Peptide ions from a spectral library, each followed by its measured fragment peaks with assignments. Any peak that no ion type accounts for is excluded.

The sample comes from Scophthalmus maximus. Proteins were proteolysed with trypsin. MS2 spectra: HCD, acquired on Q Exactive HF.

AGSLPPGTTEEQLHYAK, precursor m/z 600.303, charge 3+
110.071	5	H immonium
129.066	5	b2+
129.102	5	y1-H2O+
130.087	2	y1-NH3+
136.076	7	Y immonium
147.113	5	y1+
198.087	9	b3-H2O+
201.124	2	y2-NH3+
216.098	17	b3+
218.150	4	y2+
235.108	18	internal-YA
311.172	6	b4-H2O+
381.213	6	y3+
518.268	4	y4+
638.811	2	y11++
678.333	4	y12-H2O++
687.339	23	y12++
726.859	8	y13-H2O++
735.865	100	y13++
1118.550	2	y9+
1276.624	2	y11+
1373.674	4	y12+
ID confidence: high, 99%

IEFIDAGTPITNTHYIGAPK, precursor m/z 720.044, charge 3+
110.071	8	H immonium
120.081	41	F immonium
129.103	9	y1-H2O+
136.075	9	Y immonium
147.113	11	y1+
159.077	6	internal-GT
183.150	6	internal-PI-CO
211.145	6	internal-PI
215.139	50	a2+
233.165	37	internal-FI-CO
243.134	100	b2+
244.094	8	internal-DAG
244.166	30	y2+
261.159	8	internal-FI
277.119	6	internal-EF
317.145	6	internal-TNT
345.140	10	internal-DAGT
372.226	8	y4+
376.188	15	internal-FID
390.202	42	b3+
505.234	5	internal-EFID
551.292	7	y10++
647.350	6	y12-H2O++
648.363	9	y6+
656.358	71	y12++
706.883	10	y13++
707.385	10	y13++ isotope
714.368	7	prec-NH3+++
726.384	9	y14-H2O++
735.393	23	y14++
770.909	12	y15++
819.416	11	y16-H2O++
828.430	31	y16++
884.966	9	y17++
949.483	6	b18-NH3++
949.973	5	y18-NH3++
958.506	10	y18++
1000.517	11	y9+
1101.572	21	y10+
1214.662	5	y11+
1311.703	51	y12+
1412.734	6	y13+
ID confidence: high, 99%

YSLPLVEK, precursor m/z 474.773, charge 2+
129.102	6	y1-H2O+
130.086	3	y1-NH3+
136.076	100	Y immonium
147.113	6	y1+
173.128	4	internal-SL-CO
183.150	5	internal-LP-CO
185.165	2	internal-LV-CO
201.123	3	internal-SL
211.144	12	internal-LP
213.160	1	internal-LV
223.108	29	a2+
229.120	1	internal-VE
233.092	12	b2-H2O+
251.102	23	b2+
258.146	5	y2-H2O+
276.155	8	y2+
293.184	10	y5++
310.214	9	internal-PLV
324.230	1	internal-LPL
346.177	8	b3-H2O+
349.727	4	y6++
375.224	14	y3+
411.261	4	internal-SLPL
423.299	2	internal-LPLV
439.255	10	internal-PLVE
488.307	5	y4+
574.328	3	b5+
585.360	82	y5+
698.444	29	y6+
785.477	39	y7+
ID confidence: high, 99%